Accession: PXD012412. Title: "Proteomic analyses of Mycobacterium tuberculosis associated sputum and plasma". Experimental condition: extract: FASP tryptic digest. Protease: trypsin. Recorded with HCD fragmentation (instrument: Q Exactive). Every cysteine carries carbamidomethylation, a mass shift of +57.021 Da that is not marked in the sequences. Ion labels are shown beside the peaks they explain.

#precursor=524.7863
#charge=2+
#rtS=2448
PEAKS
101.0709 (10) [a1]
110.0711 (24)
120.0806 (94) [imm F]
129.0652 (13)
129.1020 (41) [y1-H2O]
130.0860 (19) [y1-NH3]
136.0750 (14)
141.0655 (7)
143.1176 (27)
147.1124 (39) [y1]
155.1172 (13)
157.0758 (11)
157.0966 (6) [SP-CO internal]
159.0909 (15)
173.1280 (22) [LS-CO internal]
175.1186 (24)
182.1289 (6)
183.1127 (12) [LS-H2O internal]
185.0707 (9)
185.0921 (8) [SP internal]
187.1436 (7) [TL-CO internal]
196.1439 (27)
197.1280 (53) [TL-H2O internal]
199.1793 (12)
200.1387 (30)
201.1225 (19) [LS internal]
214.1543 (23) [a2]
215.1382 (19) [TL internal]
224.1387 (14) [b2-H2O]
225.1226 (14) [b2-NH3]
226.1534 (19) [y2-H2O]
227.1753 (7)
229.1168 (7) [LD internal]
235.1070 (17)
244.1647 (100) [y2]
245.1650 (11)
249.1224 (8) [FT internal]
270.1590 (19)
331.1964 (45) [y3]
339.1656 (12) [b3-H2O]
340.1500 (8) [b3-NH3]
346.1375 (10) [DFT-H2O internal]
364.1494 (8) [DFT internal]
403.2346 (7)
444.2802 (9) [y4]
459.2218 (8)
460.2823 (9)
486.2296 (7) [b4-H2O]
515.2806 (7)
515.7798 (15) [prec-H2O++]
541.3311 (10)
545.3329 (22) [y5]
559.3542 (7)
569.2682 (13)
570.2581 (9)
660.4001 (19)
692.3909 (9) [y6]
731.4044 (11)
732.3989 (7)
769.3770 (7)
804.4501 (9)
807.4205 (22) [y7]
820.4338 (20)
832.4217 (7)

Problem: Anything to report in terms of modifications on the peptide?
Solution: No, there is none to report.

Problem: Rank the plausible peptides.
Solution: QLDFTLSPK 0.99

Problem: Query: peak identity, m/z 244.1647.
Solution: m/z 244.1647 is identified as y2, representing the last 2 residues (PK), charge 1+.

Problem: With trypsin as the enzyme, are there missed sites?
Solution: None.

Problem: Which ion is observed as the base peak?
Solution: You are looking at y2 at m/z 244.1647, which corresponds to the last 2 residues (PK), charge 1+.

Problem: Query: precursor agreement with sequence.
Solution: Calculated m/z 524.7873 implies an error of -1.9 ppm.